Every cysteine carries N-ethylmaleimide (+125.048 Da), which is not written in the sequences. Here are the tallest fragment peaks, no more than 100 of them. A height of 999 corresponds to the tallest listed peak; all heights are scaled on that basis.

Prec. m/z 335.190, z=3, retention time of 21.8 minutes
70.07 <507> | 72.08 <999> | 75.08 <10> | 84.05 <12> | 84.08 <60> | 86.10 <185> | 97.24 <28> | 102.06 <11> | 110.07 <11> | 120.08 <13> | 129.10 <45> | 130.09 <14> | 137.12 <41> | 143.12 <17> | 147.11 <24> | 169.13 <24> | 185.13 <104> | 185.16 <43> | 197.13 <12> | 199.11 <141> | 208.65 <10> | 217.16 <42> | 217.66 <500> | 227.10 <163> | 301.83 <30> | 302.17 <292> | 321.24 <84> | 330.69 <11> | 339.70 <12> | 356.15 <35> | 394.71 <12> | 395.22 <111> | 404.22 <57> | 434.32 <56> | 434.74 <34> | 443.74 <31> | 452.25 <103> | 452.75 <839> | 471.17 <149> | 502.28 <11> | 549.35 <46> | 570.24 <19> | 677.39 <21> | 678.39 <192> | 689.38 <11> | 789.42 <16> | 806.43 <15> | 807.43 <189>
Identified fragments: 185.13: y1+ | 321.24: y2+ | 434.32: y3+ | 217.66: y3++ | 549.35: y4+ | 678.39: y5+ | 339.70: y5++ | 807.43: y6+ | 404.22: y6++ | 452.75: y7++ | 302.17: y7+++ | 197.13: b2+ | 570.24: b5+ | 330.69: y5-H2O++ | 789.42: y6-H2O+ | 395.22: y6-H2O++ | 443.74: y7-H2O++ | 169.13: a2+ | 502.28: precursor++ | 199.11: internal-PE-CO | 227.10: internal-PE | 356.15: internal-PEE | 471.17: internal-PEED | 70.07: P immonium | 72.08: V immonium | 84.05: E-H2O immonium | 86.10: L/I immonium | 102.06: E immonium
Possible sequences: {"VPEEDLK(+8)R(+10)": "99%"}
Elemental formula: C30[13C]12H72N6[15N]6O15 | Share of listed intensity explained: 89% | Cleavages seen: 7 of 7 | Protein match: T-complex protein 1 subunit eta (CCT7, Q9VHL2) | Stretches of unproven order: none

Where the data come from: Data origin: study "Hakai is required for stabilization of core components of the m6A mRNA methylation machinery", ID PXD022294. The analysed material came from Drosophila melanogaster. Experimental condition: strain: S2R+; material: cells; silac mix: Hakai knockdown (heavy) vs lacZ control knockdown (light), forward. The protein sample was treated with trypsin for digestion. Spectra were acquired by HCD fragmentation; the instrument was Q Exactive Plus.